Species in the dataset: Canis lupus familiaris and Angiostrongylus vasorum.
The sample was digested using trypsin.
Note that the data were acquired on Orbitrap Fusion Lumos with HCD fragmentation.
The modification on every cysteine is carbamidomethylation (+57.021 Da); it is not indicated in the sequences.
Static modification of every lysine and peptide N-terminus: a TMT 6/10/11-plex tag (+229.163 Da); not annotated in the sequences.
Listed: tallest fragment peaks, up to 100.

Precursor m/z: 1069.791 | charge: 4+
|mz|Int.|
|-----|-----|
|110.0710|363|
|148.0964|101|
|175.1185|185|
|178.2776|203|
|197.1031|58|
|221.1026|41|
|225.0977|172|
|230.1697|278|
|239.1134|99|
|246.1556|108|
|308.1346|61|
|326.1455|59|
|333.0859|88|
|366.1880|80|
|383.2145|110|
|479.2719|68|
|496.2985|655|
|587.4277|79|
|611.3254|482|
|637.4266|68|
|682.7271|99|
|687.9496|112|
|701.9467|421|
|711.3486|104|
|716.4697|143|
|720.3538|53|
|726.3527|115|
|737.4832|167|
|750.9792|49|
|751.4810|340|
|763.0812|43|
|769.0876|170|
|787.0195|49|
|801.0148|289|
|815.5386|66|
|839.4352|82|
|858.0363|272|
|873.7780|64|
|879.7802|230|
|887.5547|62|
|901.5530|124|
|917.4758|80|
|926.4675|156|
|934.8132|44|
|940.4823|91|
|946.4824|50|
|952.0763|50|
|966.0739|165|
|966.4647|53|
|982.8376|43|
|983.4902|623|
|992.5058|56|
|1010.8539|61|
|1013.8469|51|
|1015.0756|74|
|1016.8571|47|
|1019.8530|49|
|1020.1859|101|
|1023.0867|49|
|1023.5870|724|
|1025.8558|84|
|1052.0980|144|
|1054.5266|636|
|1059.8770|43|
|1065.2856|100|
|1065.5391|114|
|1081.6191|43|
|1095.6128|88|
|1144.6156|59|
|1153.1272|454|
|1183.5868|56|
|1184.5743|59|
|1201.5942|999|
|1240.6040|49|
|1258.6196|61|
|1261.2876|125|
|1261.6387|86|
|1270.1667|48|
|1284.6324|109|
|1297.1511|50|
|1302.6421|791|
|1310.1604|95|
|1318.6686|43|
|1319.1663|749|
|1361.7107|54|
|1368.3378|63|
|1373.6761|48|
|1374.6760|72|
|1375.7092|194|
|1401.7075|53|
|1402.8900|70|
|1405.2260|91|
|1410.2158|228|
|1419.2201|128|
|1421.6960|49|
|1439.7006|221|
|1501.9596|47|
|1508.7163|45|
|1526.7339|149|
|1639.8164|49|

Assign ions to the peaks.
175.1185 y(1) +R; 246.1556 y(2) +A; 383.2145 y(3) +H; 496.2985 y(4) +L; 611.3254 y(5) +D; 726.3527 y(6) +D; 839.4352 y(7) +L; 926.4675 y(8) +S; 983.4902 y(9) +G; 1054.5266 y(10) +A; 1201.5942 y(11) +F; 1302.6421 y(12) +T; 1439.7006 y(13) +H; 720.3538 y(13)++; 1526.7339 y(14) +S; 1639.8164 y(15) +L; 587.4277 b(1) +K; 716.4697 b(2) +E; 815.5386 b(3) +V; 637.4266 b(5)++ +TK; 1402.8900 b(6) +E; 701.9467 b(6)++; 1501.9596 b(7) +V; 751.4810 b(7)++; 801.0148 b(8)++ +V; 858.0363 b(9)++ +N; 901.5530 b(10)++ +S; 966.0739 b(11)++ +E; 1023.5870 b(12)++ +D; 682.7271 b(12)+++; 1052.0980 b(13)++ +G; 1095.6128 b(14)++ +S; 1153.1272 b(15)++ +D; 769.0876 b(15)+++; 1319.1663 b(18)++ +CGD; 879.7802 b(18)+++; 1375.7092 b(19)++ +L; 917.4758 b(19)+++; 1419.2201 b(20)++ +S; 946.4824 b(20)+++; 1025.8558 b(22)+++ +HT; 366.1880 y(3)-NH3; 479.2719 y(4)-NH3; 966.4647 y(9)-NH3; 1183.5868 y(11)-H2O; 1184.5743 y(11)-NH3; 1284.6324 y(12)-H2O; 1421.6960 y(13)-H2O; 711.3486 y(13)-H2O++; 1508.7163 y(14)-H2O; 1015.0756 b(12)-NH3++; 1144.6156 b(15)-NH3++; 1310.1604 b(18)-H2O++; 1410.2158 b(20)-H2O++; 1065.2856 p-H2O++++; 1065.5391 p-NH3++++; 197.1031 int(SH-CO); 221.1026 int(HT-H2O); 225.0977 int(SH); 239.1134 int(HT); 308.1346 int(SHT-H2O); 326.1455 int(SHT); 333.0859 int(DCG); 110.0710 immonium H; 230.1697 whole tag

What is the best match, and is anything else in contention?
#1 KEVTKEVVNSEDGSDCGDLSHTFAGSLDDLHAR (0.99)

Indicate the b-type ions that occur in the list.
b1, b2, b3, b5, b6, b7, b8, b9, b10, b11, b12, b13, b14, b15, b18, b19, b20 and b22.

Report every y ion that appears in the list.
y1, y2, y3, y4, y5, y6, y7, y8, y9, y10, y11, y12, y13, y14 and y15.

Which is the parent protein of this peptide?
Fibrinogen alpha chain (FGA, A0A8I3NBI4, Canis lupus), residues 526 to 558.

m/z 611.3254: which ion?
The identity of the m/z 611.3254 peak is y(5): the last 5 residues (DLHAR), charge 1+.